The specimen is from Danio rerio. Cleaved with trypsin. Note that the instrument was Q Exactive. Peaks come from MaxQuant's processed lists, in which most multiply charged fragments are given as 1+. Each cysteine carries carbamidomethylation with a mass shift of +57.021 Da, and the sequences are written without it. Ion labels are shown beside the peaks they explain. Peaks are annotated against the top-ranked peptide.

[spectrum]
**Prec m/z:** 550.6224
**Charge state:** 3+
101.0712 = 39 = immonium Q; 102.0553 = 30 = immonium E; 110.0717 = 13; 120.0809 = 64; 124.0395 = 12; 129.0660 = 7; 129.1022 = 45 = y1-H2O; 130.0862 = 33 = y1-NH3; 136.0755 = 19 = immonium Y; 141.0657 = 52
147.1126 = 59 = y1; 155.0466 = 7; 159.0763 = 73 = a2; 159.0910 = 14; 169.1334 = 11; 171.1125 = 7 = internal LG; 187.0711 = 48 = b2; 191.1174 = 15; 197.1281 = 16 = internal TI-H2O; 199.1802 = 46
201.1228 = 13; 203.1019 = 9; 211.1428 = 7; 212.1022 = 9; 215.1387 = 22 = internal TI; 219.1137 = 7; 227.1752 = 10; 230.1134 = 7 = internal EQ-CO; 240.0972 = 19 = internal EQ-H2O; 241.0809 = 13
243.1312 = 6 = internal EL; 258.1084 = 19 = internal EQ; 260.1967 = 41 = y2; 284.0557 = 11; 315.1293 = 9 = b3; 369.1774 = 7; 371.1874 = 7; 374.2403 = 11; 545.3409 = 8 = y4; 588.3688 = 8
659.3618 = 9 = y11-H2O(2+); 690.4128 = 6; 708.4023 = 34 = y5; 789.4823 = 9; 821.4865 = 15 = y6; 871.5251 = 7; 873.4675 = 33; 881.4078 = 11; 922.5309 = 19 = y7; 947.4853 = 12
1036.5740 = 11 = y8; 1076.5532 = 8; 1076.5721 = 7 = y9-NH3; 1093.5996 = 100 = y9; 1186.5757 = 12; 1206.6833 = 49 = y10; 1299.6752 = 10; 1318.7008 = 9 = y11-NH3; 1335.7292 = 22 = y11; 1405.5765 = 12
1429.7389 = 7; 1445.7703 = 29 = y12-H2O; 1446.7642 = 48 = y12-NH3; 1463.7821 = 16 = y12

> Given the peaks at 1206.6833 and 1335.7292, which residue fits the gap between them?
A difference of 129.0459 is observed; it matches glutamate (E), residue mass 129.0426.

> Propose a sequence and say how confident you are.
GEQELGNTIYREIK
Estimated probability: 99%

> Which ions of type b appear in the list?
b2 and b3.

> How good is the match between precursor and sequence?
Since the calculated m/z is 550.6213, the error works out to +2.0 ppm.

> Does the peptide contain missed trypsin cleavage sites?
Number missed: 1, directly after R11.